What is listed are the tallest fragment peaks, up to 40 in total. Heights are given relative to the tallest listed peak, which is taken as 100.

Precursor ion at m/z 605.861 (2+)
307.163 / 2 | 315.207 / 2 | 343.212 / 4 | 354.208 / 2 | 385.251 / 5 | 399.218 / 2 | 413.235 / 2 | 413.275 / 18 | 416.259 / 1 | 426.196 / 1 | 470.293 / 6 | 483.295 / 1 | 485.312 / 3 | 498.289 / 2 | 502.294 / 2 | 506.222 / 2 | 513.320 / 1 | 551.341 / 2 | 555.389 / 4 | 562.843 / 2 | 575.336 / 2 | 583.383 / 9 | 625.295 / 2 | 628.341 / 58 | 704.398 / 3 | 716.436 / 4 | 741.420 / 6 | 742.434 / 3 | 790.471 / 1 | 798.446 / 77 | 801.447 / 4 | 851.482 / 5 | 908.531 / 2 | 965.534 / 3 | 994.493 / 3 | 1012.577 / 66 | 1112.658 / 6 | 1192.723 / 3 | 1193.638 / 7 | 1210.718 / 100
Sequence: VVK[+86.0368]GLPDLQR [90%]
Modified residues: hydroxyisobutyrylation on K3; Chemical formula: C54H95N15O16; Calculated monoisotopic mass: 1209.7081 Da; Bonds covered: 6 of 9; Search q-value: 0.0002; From protein: Acetoacetyl-CoA synthetase (Aacs, Q9D2R0); Protein positions: 226-235; Precursor neutral mass: 1209.707 Da; Residues whose order the peaks leave open: P6-D7, Q9-R10
Identified fragments: {"prec": 1210.718, "y7": 798.446, "y8": 1012.577, "y5": 628.341, "b3": 413.275, "b5": 583.383, "y6": 741.420, "b4": 470.293, "a5": 555.389, "b8": 908.531, "y3": 416.259}

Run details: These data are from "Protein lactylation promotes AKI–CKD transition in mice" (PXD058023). The sample analysed here came from Mus musculus. The digesting enzyme was trypsin. The mass spectrometer used for acquisition was timsTOF Pro. Where isotope peaks gave a fragment's charge, it was converted to its singly charged m/z.